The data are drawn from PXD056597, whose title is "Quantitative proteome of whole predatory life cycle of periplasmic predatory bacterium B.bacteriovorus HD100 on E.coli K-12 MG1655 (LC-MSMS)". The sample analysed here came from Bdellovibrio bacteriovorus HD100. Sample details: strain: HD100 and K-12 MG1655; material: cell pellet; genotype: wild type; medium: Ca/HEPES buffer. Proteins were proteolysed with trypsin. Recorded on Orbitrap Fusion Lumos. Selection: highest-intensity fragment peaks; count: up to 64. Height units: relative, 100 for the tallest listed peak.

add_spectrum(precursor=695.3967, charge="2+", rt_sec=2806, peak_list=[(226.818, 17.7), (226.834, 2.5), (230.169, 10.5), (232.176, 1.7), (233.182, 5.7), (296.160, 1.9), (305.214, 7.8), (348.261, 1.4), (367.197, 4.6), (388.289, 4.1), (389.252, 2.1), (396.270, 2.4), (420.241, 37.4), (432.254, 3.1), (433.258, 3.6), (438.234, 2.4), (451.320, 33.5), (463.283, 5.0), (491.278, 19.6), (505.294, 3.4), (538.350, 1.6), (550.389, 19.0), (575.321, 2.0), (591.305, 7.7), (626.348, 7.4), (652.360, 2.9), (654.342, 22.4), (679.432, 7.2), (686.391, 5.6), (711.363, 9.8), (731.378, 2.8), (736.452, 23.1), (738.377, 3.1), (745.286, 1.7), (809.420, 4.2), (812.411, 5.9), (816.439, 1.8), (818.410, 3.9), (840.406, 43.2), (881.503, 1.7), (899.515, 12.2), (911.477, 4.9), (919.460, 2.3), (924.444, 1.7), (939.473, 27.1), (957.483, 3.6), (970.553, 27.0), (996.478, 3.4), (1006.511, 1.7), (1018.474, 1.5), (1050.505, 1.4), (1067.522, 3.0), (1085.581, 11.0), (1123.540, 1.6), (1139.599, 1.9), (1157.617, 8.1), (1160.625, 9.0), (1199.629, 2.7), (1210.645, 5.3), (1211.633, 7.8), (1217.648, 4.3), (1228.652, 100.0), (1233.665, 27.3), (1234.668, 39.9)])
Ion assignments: 840.406 b(5)+, 420.241 b(1)+, 451.320 y(1)+, 939.473 b(6)+, 970.553 y(6)+, 736.452 y(4)+, 654.342 b(3)+, 491.278 b(2)+, 550.389 y(2)+, 899.515 y(5)+, 711.363 b(4)+, 305.214 cleaved tag, 626.348 a(3)+, 679.432 y(3)+, 812.411 a(5)+, 686.391 parent-H2O++, 463.283 a(2)+, 911.477 a(6)+, 881.503 y(5)-H2O+
Peptide: (tmtpro)-DAYGEVK(tmtpro) (confidence 0.99)
Formula: C50[13C]14H102N10[15N]4O19
Monoisotopic mass: 1388.7797 Da
Share of listed intensity explained: 49%
Observed mass: 1388.779 Da
Residues the ladder does not order: none